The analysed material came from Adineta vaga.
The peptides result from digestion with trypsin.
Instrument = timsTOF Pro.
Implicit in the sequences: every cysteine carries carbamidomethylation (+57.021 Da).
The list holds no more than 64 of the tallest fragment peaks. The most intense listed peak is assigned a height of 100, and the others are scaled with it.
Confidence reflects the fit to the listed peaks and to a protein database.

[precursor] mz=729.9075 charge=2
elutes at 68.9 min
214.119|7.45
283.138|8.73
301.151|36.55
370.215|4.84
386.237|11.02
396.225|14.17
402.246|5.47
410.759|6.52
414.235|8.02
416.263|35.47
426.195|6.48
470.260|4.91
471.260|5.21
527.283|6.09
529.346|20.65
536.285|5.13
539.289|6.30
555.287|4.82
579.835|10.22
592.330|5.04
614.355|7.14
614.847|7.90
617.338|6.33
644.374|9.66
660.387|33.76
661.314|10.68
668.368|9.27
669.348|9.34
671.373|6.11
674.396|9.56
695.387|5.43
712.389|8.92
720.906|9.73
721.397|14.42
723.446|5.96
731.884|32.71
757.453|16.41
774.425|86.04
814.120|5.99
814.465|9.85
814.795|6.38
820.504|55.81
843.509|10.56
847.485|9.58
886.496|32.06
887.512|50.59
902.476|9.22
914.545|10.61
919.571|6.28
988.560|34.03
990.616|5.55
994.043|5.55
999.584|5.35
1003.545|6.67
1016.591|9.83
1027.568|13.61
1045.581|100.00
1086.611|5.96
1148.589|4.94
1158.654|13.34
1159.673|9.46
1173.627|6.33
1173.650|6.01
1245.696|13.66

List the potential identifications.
{"VNSIGTINMLGLAR": "near certain, 99%"}

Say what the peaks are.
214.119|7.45 b_2
283.138|8.73 b_3-18
301.151|36.55 b_3
370.215|4.84 ?
386.237|11.02 a_4
396.225|14.17 b_4-18
402.246|5.47 ?
410.759|6.52 ?
414.235|8.02 b_4
416.263|35.47 y_4
426.195|6.48 ?
470.260|4.91 ?
471.260|5.21 b_5
527.283|6.09 ?
529.346|20.65 y_5
536.285|5.13 ?
539.289|6.30 ?
555.287|4.82 ?
579.835|10.22 y_11^2
592.330|5.04 ?
614.355|7.14 ?
614.847|7.90 ?
617.338|6.33 ?
644.374|9.66 ?
660.387|33.76 y_6
661.314|10.68 ?
668.368|9.27 b_7-17
669.348|9.34 ?
671.373|6.11 y_13-18^2
674.396|9.56 ?
695.387|5.43 ?
712.389|8.92 ?
720.906|9.73 prec-18^2
721.397|14.42 prec-17^2
723.446|5.96 ?
731.884|32.71 ?
757.453|16.41 ?
774.425|86.04 y_7
814.120|5.99 ?
814.465|9.85 ?
814.795|6.38 ?
820.504|55.81 ?
843.509|10.56 ?
847.485|9.58 ?
886.496|32.06 ?
887.512|50.59 y_8
902.476|9.22 ?
914.545|10.61 ?
919.571|6.28 ?
988.560|34.03 y_9
990.616|5.55 ?
994.043|5.55 ?
999.584|5.35 ?
1003.545|6.67 ?
1016.591|9.83 ?
1027.568|13.61 y_10-18
1045.581|100.00 y_10
1086.611|5.96 ?
1148.589|4.94 ?
1158.654|13.34 ?
1159.673|9.46 ?
1173.627|6.33 ?
1173.650|6.01 ?
1245.696|13.66 y_12

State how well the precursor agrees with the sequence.
The expected m/z is 729.9085, making the error -1.4 ppm.

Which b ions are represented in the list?
b2, b3, b4 and b5.